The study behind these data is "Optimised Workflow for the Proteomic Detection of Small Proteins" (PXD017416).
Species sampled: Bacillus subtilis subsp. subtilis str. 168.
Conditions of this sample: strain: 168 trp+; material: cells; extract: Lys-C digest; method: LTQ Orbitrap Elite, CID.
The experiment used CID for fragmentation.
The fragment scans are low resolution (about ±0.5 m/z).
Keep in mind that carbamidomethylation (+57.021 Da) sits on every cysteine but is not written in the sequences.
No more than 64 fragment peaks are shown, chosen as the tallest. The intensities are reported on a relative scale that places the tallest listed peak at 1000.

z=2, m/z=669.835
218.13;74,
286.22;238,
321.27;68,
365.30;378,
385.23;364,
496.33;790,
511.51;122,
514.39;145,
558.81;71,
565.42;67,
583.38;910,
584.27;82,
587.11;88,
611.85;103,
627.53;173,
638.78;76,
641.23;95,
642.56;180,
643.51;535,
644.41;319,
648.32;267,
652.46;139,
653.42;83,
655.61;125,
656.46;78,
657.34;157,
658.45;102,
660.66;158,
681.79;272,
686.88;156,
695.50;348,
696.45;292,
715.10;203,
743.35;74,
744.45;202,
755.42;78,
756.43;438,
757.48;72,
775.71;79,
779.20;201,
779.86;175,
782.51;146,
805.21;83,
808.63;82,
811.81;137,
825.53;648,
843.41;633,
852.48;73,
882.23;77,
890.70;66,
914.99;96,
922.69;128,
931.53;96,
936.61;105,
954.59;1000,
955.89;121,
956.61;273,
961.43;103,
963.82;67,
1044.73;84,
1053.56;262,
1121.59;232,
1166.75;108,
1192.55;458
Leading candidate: (+43.01)-ELVEELSMFAK (prob. 90%)
Chemical formula: C59H95N13O20S; Matched intensity: 57%; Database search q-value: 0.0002; Protein: FMN-dependent NADPH-azoreductase (azr, O07529); Protein's organism: Bacillus subtilis
Ion assignments: 218.13 [y2], 286.22 [b2], 365.30 [y3], 385.23 [b3], 496.33 [y4], 514.39 [b4], 565.42 [y5-H2O], 583.38 [y5], 584.27 [y5 isotope], 643.51 [b5], 696.45 [y6], 756.43 [b6], 757.48 [b6 isotope], 825.53 [y7], 843.41 [b7], 954.59 [y8], 1053.56 [y9], 1121.59 [b9], 1166.75 [y10], 1192.55 [b10]